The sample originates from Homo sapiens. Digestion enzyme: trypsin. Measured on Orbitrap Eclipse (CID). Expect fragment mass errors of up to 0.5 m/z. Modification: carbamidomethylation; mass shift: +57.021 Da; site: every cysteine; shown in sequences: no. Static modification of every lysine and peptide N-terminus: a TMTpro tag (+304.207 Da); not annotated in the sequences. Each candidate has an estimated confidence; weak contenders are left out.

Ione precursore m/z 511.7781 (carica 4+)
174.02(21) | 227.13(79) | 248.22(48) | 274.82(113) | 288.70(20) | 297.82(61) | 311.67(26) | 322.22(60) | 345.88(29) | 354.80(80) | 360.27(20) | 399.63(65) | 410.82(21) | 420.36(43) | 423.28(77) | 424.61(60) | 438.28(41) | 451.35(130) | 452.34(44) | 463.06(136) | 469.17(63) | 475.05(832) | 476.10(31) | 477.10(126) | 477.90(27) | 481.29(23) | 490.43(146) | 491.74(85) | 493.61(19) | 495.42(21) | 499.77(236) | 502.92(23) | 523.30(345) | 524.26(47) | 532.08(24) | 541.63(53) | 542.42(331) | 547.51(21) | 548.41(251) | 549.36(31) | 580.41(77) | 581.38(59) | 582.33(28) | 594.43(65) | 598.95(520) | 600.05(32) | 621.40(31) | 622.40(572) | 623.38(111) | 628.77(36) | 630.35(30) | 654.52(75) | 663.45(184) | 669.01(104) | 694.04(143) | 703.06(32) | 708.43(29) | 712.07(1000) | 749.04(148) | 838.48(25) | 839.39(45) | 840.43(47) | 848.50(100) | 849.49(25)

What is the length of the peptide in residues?
Peptide length = 11 residues.

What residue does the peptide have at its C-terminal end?
Lysine, i.e. K.

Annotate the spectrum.
y9²⁺ 712.07 | y9³⁺ 475.05 | b2 622.40 | y7²⁺ 598.95 | b1 523.30 | y6²⁺ 542.42 | y2 548.41 | b9³⁺ 499.77 | y8²⁺ 663.45 | b9²⁺ 749.04 | y1 451.35 | y2²⁺ 274.82 | b2 isotope 623.38 | b8²⁺ 669.01 | b4 848.50 | y5²⁺ 491.74 | a2 594.43 | b1 isotope 524.26 | y1 isotope 452.34 | y2 isotope 549.36 | y3 708.43 | b4 isotope 849.49 | b5²⁺ 481.29

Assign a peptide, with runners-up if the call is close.
W[Dioxidation]VPEITHHCPK
Assignment confidence: 0.90

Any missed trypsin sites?
Zero missed sites.